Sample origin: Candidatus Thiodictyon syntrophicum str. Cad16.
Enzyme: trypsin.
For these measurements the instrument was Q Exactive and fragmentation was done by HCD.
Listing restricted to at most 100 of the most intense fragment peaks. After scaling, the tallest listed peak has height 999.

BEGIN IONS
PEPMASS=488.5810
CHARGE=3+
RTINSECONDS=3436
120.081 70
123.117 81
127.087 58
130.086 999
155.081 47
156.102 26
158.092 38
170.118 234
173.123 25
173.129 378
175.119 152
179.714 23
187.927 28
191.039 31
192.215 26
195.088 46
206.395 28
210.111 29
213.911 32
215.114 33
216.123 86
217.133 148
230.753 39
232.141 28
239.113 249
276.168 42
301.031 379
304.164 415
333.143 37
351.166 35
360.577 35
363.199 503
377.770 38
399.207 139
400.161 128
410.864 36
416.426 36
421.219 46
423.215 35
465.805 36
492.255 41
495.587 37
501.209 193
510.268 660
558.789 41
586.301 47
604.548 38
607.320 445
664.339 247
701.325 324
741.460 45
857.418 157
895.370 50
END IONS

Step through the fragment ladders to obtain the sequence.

In neutral form, the 3+ precursor at m/z 488.5810 has a mass of 1462.721 Da.

The y series is read from the C-terminus and starts from water plus a proton (19.018):
y1 175.119: +156.101 = R
y2 276.168: +101.049 = T
y3 363.199: +87.031 = S
y4 510.268: +147.069 = F
y5 607.320: +97.052 = P
y6 664.339: +57.019 = G
From the last y ion to the intact peptide (MH+): 799.39 = an unread stretch

For the b series, read from the N-terminus and start from a proton (1.007):
b ion 586.301: +585.294 = an unread stretch
b ion 701.325: +115.024 = D
b ion 857.418: +156.093 = maybe R, or G + V; order not shown

b 701.325 plus y 664.339 differs from the neutral mass plus two protons by 99.07 = V

So far the sequence reads [gap 585.294]DVGPFSTR, with masses in place of the unread parts.

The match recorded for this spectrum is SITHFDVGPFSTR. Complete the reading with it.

585.294 = SITHF (calculated 585.291)
Peptide mass: 1462.720 Da (calculated).

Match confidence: 99%
Assigned peaks:
  120.081 imm(F)
  127.087 internal-GP-CO
  155.081 internal-GP
  158.092 y1-NH3
  173.129 a2
  175.119 y1
  239.113 internal-TH
  276.168 y2
  304.164 y5++
  351.166 b6++
  363.199 y3
  400.161 internal-HFD
  421.219 b4-H2O
  492.255 y4-H2O
  501.209 internal-THFD
  510.268 y4
  586.301 b5
  607.320 y5
  664.339 y6
  701.325 b6
  857.418 b8